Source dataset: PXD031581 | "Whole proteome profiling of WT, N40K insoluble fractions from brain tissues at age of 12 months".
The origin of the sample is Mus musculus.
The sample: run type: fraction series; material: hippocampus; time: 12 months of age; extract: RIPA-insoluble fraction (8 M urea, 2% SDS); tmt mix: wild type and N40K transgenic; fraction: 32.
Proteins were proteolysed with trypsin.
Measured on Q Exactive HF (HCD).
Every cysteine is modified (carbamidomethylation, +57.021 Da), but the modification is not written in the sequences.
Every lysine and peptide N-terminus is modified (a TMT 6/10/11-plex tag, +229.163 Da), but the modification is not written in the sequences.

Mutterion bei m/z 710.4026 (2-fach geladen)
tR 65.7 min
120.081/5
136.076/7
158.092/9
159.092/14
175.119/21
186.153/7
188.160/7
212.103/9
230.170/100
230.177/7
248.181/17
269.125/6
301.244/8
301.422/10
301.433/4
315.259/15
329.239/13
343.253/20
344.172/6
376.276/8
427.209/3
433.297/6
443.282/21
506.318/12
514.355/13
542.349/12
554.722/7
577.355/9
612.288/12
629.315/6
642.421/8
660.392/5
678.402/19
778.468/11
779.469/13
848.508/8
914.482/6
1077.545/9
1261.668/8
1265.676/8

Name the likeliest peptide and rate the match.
{"LYATLGPNWR": 0.99}

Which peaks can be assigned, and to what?
Imm-Y 136.076
y1-NH3 158.092
Imm-W 159.092
y1 175.119
whole tag 230.170
int. GPN 269.125
a1 315.259
b1 343.253
y2-NH3 344.172
b2 506.318
b3 577.355
y5-NH3 612.288
y5 629.315
b4-H2O 660.392
b4 678.402
b6 848.508
y8 914.482
y9 1077.545

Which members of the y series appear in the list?
y1, y5, y8 and y9.

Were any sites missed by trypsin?
Zero.

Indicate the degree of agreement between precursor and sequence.
By calculation the m/z is 710.4009, which means an error of +2.3 ppm.